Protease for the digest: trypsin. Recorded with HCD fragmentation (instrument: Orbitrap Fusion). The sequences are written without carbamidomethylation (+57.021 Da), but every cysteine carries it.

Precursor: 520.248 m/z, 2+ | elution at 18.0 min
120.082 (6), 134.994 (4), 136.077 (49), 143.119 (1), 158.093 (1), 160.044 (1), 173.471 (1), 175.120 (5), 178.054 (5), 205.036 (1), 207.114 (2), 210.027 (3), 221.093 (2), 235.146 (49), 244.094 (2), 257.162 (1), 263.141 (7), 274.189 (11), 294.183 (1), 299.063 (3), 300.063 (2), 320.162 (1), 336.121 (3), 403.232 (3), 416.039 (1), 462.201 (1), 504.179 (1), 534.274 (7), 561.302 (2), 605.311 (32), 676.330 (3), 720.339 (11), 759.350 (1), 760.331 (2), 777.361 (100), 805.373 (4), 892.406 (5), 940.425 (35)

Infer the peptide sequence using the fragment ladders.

Charge 2+ and m/z 520.248 put the neutral mass of the precursor at 1038.481 Da.

y series read C-terminus first; origin at water plus a proton (19.018):
y1 175.120: +156.102 = R
y2 274.189: +99.069 = V
y3 403.232: +129.043 = E
y4 534.274: +131.042 = M
y5 605.311: +71.037 = A
y6 720.339: +115.028 = D
y7 777.361: +57.022 = G
y8 940.425: +163.064 = Y
MH+ - last y ion: 99.06 = V

From the N-terminus, the b series, with one proton (1.007) as its origin:
b2 263.141: +262.134 = possibly V + Y
b3 320.162: +57.021 = G

matched_peptide = VYGDAMEVR; calculated_mass = 1038.480 Da.

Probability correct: 99%
Assignments: imm Y at 136.08; y1-NH3 at 158.09; y1 at 175.12; int(YG) at 221.09; a2 at 235.15; int(GDA) at 244.09; y2-NH3 at 257.16; b2 at 263.14; y2 at 274.19; b3 at 320.16; int(YGD) at 336.12; y3 at 403.23; y8-NH3^2 at 462.20; y4 at 534.27; y5 at 605.31; y6 at 720.34; y7-H2O at 759.35; y7-NH3 at 760.33; y7 at 777.36; y8 at 940.43